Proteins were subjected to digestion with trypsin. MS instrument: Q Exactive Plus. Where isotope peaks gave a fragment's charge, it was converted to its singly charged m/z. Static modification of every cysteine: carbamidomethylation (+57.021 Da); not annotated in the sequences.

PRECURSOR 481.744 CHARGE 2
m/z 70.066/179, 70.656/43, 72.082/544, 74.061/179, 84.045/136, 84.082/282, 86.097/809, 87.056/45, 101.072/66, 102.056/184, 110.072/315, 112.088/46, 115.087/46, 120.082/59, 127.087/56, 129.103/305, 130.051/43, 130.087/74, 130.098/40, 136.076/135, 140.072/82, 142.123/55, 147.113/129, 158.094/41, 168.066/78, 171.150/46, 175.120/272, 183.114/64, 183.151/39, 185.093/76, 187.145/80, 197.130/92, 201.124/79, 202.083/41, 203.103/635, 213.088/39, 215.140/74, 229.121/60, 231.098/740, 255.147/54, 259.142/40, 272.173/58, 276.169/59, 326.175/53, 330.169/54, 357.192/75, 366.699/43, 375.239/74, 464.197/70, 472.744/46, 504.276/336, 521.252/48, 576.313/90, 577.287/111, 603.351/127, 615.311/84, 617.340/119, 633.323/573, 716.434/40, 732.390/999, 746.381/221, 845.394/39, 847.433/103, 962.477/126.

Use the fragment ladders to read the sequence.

The precursor, m/z 481.744 with charge state 2+, has neutral mass 961.473 Da.

y ions read from the C-terminal end; the starting point is water plus a proton (19.018):
y1 175.120: +156.102 = R
y2 276.169: +101.049 = T
y3 375.239: +99.070 = V
y4 504.276: +129.037 = E
y5 633.323: +129.047 = E
y6 732.390: +99.067 = V
Interval from the last y ion to the full peptide (MH+): 230.09 = possibly E + T, or M + V

Starting from a proton (1.007), the b series reads from the N-terminus:
b2 231.098: +230.091 = possibly E + T, or M + V
b3 330.169: +99.071 = V

Together the steps give [230.091 Da]VEEVTR, with each open stretch written as its mass.

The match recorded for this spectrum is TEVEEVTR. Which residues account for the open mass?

230.091: TE, 230.090 by calculation
Its calculated mass is 961.472 Da, and the precursor gives 961.473.

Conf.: 99%
Peak annotations: immonium V (72.082) | a1 (74.061) | immonium E-H2O (84.045) | immonium E (102.056) | immonium R-NH3 (112.088) | y1-NH3 (158.094) | y1 (175.120) | internal-VT-H2O (183.114) | internal-VT (201.124) | a2 (203.103) | b2-H2O (213.088) | internal-EV (229.121) | b2 (231.098) | y2-NH3 (259.142) | y2 (276.169) | b3 (330.169) | y6(2+) (366.699) | y3 (375.239) | prec-H2O(2+) (472.744) | y4 (504.276) | y5-H2O (615.311) | y5 (633.323) | y6 (732.390) | prec (962.477)